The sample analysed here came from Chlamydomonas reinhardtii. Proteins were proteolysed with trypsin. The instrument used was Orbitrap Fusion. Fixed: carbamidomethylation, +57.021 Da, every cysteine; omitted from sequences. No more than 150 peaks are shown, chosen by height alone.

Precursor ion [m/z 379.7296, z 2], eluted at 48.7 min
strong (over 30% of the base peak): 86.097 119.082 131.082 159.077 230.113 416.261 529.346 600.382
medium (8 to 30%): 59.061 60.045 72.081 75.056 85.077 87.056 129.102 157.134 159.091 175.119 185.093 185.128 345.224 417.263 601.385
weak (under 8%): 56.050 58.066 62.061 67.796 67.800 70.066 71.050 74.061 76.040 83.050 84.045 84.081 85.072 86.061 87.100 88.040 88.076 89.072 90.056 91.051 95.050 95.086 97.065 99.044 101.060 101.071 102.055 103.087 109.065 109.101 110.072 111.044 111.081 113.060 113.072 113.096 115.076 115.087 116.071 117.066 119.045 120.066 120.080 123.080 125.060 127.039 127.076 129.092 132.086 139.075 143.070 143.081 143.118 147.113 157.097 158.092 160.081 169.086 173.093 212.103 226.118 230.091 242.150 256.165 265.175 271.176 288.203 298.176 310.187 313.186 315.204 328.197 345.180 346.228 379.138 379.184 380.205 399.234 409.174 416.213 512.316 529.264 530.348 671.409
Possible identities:
#1 SAALAGLR [high, 99%]
Precursor error: +0.0 ppm
Bonds covered: 6 of 7
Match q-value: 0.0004
From protein: histidinol-phosphate transaminase (CHLRE_16g672385v5, A8J3D3)
Location: 234-241
Species: Chlamydomonas reinhardtii
Order not fixed by the main ion series: S1-A2
Peak labels:
131.082  a2
159.077  b2
416.261  y4
600.382  y6
86.097  imm(L/I)
230.113  b3
529.346  y5
345.224  y3
157.134  internal AL-CO
60.045  a1
175.119  y1
185.128  internal AL
417.263  y4 isotope
601.385  y6 isotope
399.234  y4-NH3
328.197  y3-NH3
158.092  y1-NH3
530.348  y5 isotope
212.103  b3-H2O
271.176  y2-NH3
132.086  a2 isotope
265.175  y5++
242.150  internal LAG
87.100  imm(L/I) isotope
115.087  internal AA-CO
288.203  y2
512.316  y5-NH3
313.186  internal ALAG
256.165  internal AAL
143.081  internal AA
346.228  y3 isotope
160.081  b2 isotope